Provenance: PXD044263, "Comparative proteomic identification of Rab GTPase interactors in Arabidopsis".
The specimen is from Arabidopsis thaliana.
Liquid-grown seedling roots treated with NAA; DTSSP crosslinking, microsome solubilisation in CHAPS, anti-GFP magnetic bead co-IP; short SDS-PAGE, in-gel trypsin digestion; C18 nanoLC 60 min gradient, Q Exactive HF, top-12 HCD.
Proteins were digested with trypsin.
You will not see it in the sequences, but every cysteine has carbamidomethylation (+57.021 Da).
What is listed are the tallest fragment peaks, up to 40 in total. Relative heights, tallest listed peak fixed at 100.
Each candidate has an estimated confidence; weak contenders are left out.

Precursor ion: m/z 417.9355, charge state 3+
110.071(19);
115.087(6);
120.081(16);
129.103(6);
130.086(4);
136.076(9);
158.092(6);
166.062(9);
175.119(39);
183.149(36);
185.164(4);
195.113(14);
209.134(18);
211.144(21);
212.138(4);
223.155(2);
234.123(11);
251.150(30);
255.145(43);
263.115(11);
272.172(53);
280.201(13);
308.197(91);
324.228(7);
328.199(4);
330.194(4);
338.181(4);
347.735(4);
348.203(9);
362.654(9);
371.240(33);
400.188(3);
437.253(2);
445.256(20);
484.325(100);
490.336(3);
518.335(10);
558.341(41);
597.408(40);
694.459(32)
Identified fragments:
110.071  immonium H
158.092  y1-NH3
175.119  y1
183.149  PL-CO internal
195.113  PP internal
211.144  PL internal
223.155  a2
251.150  b2
255.145  y2-NH3
272.172  y2
308.197  PPL internal
324.228  LPL internal
328.199  b6^2+
330.194  b3-H2O
347.735  y6^2+
348.203  b3
371.240  y3
445.256  b4
484.325  y4
518.335  PPLPL internal
558.341  b5
597.408  y5
694.459  y6
Best hit: LHPPLPLLVPR
Confidence: almost certain, 99%
PTMs: none
Chemical formula: C61H102N16O12
Explained intensity: 83%
Bonds covered: 9 of 10
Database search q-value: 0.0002
Observed mass: 1250.785 Da
Residues whose order the peaks leave open: L1-H2